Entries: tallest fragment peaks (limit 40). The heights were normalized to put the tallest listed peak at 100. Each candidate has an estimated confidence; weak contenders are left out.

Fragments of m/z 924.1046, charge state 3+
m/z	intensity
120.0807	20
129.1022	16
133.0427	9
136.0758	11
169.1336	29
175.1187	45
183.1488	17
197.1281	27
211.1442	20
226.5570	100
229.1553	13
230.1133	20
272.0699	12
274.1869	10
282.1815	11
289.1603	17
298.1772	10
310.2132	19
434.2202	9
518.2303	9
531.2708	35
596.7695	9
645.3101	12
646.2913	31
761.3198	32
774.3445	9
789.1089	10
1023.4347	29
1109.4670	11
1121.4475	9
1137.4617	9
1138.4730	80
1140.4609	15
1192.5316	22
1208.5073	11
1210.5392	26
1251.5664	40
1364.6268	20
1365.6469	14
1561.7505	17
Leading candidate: TQSAKEFEGMTPVLIDVYDQNDNR (almost certain, 99%)
Mods: none; Elemental formula: C118H184N32O43S; Precursor mass error: +0.1 ppm; Bond coverage: 12 of 23; Protein: Uncharacterized protein (Ferpe_1343, H9UD27); Location: 474-497; Organism: Fervidobacterium pennivorans; Precursor neutral mass: 2769.292 Da; Specificity: one end was not made by the enzyme; Stretches of unproven order: T1-Q2, S3-E6, F7-T11, P12-V13, V17-Y18, N21-D22
Identified fragments:
120.0807	20	immonium F
129.1022	16	?
133.0427	9	?
136.0758	11	immonium Y
169.1336	29	int PV-28
175.1187	45	y1
183.1488	17	?
197.1281	27	int PV
211.1442	20	?
226.5570	100	?
229.1553	13	?
230.1133	20	b2
272.0699	12	?
274.1869	10	?
282.1815	11	?
289.1603	17	y2
298.1772	10	int TPV
310.2132	19	int PVL
434.2202	9	?
518.2303	9	y4
531.2708	35	?
596.7695	9	b11-18(2+)
645.3101	12	b6
646.2913	31	y5
761.3198	32	y6
774.3445	9	?
789.1089	10	?
1023.4347	29	y8
1109.4670	11	?
1121.4475	9	y9-17
1137.4617	9	?
1138.4730	80	y9
1140.4609	15	?
1192.5316	22	b11-18
1208.5073	11	?
1210.5392	26	b11
1251.5664	40	y10
1364.6268	20	y11
1365.6469	14	?
1561.7505	17	?

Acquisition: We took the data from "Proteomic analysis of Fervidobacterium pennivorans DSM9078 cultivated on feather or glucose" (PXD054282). Source species: Fervidobacterium pennivorans DSM 9078. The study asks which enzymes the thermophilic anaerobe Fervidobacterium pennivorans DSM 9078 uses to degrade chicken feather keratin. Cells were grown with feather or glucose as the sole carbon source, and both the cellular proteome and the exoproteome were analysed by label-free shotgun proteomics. Sample details: strain: DSM 9078; genome: CP003260. Digested with trypsin. The measurements were made on Orbitrap Exploris 480.